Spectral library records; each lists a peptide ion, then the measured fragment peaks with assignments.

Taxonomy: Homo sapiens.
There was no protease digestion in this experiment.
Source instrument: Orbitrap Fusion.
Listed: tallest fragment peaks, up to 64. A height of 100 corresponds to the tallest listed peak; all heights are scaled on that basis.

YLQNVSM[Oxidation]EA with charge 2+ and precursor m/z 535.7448
84.045	3	immonium E-H2O
84.081	5	?
86.097	14	immonium L/I
90.055	1	y1
101.072	2	immonium Q
102.056	3	immonium E
110.072	2	?
119.050	1	?
129.103	11	?
132.103	3	?
136.077	37	immonium Y
153.067	1	?
167.057	3	?
181.101	2	?
183.114	2	?
186.125	4	?
201.089	4	y2-H2O
215.141	2	?
229.120	1	?
235.077	2	?
239.097	1	?
243.110	1	?
249.162	19	a2
277.157	8	b2
283.142	1	?
299.065	12	?
344.980	2	?
359.032	2	?
364.121	3	int(SM[Oxidation]E)
394.175	1	?
415.041	3	?
437.191	1	?
453.169	9	y4
503.112	4	?
519.144	5	?
519.261	2	b4
526.269	3	?
541.231	1	?
542.234	2	?
548.318	2	?
560.244	1	?
590.334	2	a5
601.303	1	b5-NH3
618.329	11	b5
661.293	1	?
663.344	4	?
744.425	1	?
774.375	3	?
775.380	5	?
791.384	3	?
792.387	9	?
793.391	21	?
852.399	2	b7
854.345	2	?
859.387	1	?
906.474	4	?
938.445	3	?
981.442	3	b8
1025.451	2	?
1052.469	3	?
1052.620	8	?
1069.439	11	?
1069.542	100	?
1070.625	14	?
Probability: 0.99